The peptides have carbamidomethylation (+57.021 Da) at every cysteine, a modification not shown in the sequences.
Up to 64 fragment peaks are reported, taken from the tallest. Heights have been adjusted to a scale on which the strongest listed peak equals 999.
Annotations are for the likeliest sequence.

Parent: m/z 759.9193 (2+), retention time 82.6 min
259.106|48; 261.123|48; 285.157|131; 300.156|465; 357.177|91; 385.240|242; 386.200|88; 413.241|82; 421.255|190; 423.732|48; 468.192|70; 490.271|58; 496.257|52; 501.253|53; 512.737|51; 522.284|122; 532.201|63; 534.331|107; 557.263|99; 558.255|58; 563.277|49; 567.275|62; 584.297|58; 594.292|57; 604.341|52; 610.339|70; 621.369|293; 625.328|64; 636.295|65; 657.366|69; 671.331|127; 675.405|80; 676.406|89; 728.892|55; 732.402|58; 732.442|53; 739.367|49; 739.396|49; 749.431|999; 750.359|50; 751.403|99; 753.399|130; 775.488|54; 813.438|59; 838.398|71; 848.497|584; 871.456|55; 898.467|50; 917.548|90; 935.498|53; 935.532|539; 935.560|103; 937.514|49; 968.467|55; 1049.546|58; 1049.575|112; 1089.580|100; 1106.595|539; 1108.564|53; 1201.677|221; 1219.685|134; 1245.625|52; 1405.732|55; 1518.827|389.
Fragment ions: 285.157 LGN internal; 300.156 b(3); 357.177 GELG internal; 413.241 b(4); 421.255 y(3); 534.331 y(4); 567.275 b(6)-NH3; 584.297 b(6); 604.341 y(5)-NH3; 610.339 y(11)²⁺; 621.369 y(5); 671.331 b(7); 732.402 y(6)-NH3; 749.431 y(6); 751.403 prec-NH3²⁺; 848.497 y(7); 898.467 b(9); 935.532 y(8); 968.467 b(10)-NH3; 1049.575 y(9); 1089.580 y(10)-NH3; 1106.595 y(10); 1201.677 y(11)-H2O; 1219.685 y(11); 1245.625 b(12); 1405.732 y(13); 1518.827 prec
Proposed peptide: IGELGNSVQSLFVR
Assignment confidence: 0.99
Competing matches: none
PTMs: none
Molecular formula: C67H111N19O21
Calculated mass: 1517.8202 Da
Precursor mass error: +2.5 ppm
Explained intensity: 69%
Cleavages seen: 11 of 13
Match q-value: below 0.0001
Protein: Homoaconitase, mitochondrial (lys2, Q9UT74)
Location: 693-706
Organism: Schizosaccharomyces pombe
Measured neutral mass: 1517.824 Da

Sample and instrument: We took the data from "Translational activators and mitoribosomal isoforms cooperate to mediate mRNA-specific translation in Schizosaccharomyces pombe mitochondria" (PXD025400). The sample derives from Schizosaccharomyces pombe 927. The sample: material: mitochondria; extract: anti-cMyc immunoprecipitate. Proteins were cut into peptides with trypsin. Data were collected on timsTOF Pro.